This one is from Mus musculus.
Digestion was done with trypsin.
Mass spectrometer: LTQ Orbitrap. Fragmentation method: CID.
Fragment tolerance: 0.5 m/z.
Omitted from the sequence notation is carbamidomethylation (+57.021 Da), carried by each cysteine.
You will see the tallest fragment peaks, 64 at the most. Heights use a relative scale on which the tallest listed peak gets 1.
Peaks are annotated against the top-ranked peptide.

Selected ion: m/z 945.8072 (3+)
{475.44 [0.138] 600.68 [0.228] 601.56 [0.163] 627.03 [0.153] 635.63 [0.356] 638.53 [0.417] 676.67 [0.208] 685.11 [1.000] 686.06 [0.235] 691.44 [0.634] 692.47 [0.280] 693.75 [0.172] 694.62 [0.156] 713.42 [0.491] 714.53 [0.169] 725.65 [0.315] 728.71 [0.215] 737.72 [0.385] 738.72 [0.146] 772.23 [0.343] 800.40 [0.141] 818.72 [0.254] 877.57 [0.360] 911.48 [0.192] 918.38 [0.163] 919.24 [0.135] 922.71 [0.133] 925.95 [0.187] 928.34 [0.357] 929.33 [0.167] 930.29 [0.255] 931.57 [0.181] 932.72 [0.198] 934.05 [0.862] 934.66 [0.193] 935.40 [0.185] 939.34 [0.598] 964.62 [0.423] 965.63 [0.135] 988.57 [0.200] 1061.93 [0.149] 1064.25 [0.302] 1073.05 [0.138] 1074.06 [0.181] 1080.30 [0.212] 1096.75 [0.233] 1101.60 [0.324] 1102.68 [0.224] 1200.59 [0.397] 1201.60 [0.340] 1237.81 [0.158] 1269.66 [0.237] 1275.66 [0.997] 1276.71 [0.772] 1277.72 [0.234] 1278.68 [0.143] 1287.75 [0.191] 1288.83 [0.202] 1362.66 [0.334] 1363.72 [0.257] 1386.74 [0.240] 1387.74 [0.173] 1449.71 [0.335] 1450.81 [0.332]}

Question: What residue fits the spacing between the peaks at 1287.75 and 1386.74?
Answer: The distance between the peaks is 98.99, which fits the residue mass of valine (V), 99.07.

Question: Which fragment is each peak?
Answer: 475.44 y4, 635.63 b14-18^2, 638.53 y12^2, 685.11 b15-18^2, 691.44 y6, 692.47 y6 iso1, 713.42 b8, 714.53 b8 iso1, 725.65 y14^2, 737.72 b16^2, 772.23 b17-18^2, 800.40 b9, 818.72 y16^2, 877.57 y8, 931.57 b10, 964.62 y9, 965.63 y9 iso1, 988.57 b11, 1064.25 b23-18^2, 1073.05 b23^2, 1101.60 b12, 1102.68 b12 iso1, 1200.59 b13, 1201.60 b13 iso1, 1237.81 b26^2, 1269.66 b14-18, 1275.66 y12, 1276.71 y12 iso1, 1287.75 b14, 1362.66 y13, 1363.72 y13 iso1, 1386.74 b15, 1387.74 b15 iso1, 1449.71 y14, 1450.81 y14 iso1

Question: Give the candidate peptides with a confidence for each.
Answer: APGESSAISMGIVSVSSPDVSSVSELTNK - very high, 99%